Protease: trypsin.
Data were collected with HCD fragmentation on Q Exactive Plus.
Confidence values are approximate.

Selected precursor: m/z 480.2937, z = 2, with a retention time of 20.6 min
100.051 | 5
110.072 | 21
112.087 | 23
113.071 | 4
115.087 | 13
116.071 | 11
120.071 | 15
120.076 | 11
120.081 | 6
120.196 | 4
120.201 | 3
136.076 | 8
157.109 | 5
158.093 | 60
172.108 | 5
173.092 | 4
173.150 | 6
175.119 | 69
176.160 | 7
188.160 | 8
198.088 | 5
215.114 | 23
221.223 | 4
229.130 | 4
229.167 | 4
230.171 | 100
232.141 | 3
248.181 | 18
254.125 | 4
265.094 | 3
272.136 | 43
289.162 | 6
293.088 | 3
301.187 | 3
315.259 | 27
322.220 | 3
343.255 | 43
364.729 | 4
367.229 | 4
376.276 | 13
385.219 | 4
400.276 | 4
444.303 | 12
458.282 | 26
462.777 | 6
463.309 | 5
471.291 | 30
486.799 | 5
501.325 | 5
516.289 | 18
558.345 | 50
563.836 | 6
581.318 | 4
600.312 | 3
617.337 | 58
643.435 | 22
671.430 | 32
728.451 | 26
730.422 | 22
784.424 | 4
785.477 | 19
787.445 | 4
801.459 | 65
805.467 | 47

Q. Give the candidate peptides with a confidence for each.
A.
1) (+229.16)-LTGGIGGR: 90%

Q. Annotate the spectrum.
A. 175.119: y1 | 232.141: y2 | 289.162: y3 | 516.289: y6 | 617.337: y7 | 343.255: b1 | 444.303: b2 | 501.325: b3 | 558.345: b4 | 671.430: b5 | 728.451: b6 | 785.477: b7 | 157.109: y1-H2O | 158.093: y1-NH3 | 215.114: y2-NH3 | 272.136: y3-NH3 | 385.219: y4-NH3 | 600.312: y7-NH3 | 315.259: a1 | 643.435: a5 | 471.291: prec-H2O²⁺ | 112.087: Imm-R-NH3 | 230.171: tag ion

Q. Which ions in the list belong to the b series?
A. b1, b2, b3, b4, b5, b6 and b7.

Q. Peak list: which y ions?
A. y1, y2, y3, y6 and y7.

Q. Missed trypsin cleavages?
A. No missed sites.

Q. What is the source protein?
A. GTPase HflX (hflX, A0ABX6NIN2), residues 356 to 363.